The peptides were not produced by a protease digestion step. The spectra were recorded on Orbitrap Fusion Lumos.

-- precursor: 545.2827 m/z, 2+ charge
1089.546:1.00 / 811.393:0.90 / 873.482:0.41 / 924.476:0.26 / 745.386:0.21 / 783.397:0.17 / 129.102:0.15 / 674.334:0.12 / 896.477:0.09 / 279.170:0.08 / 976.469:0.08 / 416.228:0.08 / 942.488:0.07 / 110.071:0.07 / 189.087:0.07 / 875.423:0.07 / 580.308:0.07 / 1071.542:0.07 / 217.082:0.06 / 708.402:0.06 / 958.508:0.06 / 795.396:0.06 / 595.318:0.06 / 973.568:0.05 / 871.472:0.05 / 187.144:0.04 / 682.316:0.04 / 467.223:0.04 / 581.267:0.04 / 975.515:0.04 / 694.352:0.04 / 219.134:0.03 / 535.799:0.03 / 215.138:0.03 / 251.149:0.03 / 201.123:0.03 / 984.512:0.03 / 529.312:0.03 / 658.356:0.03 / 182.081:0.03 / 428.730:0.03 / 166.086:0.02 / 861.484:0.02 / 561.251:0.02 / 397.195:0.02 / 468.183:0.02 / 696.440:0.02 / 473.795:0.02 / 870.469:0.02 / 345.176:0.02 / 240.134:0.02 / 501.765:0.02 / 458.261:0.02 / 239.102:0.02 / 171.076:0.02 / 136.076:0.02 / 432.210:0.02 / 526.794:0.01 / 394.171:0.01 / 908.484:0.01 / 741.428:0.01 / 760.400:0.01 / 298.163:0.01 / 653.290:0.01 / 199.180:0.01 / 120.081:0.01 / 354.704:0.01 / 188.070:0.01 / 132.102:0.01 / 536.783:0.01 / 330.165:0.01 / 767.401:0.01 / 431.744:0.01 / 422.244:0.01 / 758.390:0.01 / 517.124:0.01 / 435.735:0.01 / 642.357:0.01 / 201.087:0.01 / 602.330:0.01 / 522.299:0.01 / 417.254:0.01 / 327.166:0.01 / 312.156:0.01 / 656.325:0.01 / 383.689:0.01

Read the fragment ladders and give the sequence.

Neutral mass 1088.551 Da (precursor m/z 545.2827, 2+).

From a start of water plus a proton (19.018), the y ions read from the C-terminal end:
y1 166.086: +147.068 = F
y2 279.170: +113.084 = L/I
y3 416.228: +137.058 = H
y4 529.312: +113.084 = L/I
y5 658.356: +129.044 = E
y6 745.386: +87.030 = S
y7 873.482: +128.096 = K
Final y -> MH+: 216.08 = a gap consistent with C + L/I, or D + T, or E + S

Starting from a proton (1.007), the b series reads from the N-terminus:
b2 217.082: +216.075 = a gap consistent with C + L/I, or D + T, or E + S
b3 345.176: +128.094 = K
b4 432.210: +87.034 = S
b5 561.251: +129.041 = E
b6 674.334: +113.083 = L/I
b7 811.393: +137.059 = H
b8 924.476: +113.083 = L/I
Delta mass, final b ion to full peptide (MH+ minus water): 147.07 = F

Putting the steps together: (216.075 Da)KSELHLF. This is not a full sequence. L is written for L/I.

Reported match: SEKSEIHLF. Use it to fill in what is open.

216.075 = SE (calculated 216.075)
Its calculated mass is 1088.550 Da, and the precursor gives 1088.551.

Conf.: very high
Fragment matches:
y1 +F	166.086
y2 +L	279.170
y3 +H	416.228
y4 +I	529.312
y5 +E	658.356
y6 +S	745.386
y7 +K	873.482
y8 2+ +E	501.765
b2 +SE	217.082
b3 +K	345.176
b4 +S	432.210
b5 +E	561.251
b6 +I	674.334
b7 +H	811.393
b8 +L	924.476
y7-NH3 2+	428.730
y8-H2O	984.512
b3-H2O	327.166
b6-H2O	656.325
b7-H2O 2+	397.195
a2	189.087
a7	783.397
a8	896.477
int(IH)	251.149
int(SEI-H2O)	312.156
int(SEI)	330.165
int(KSEI)	458.261
int(SEIH)	467.223
imm H	110.071
imm F	120.081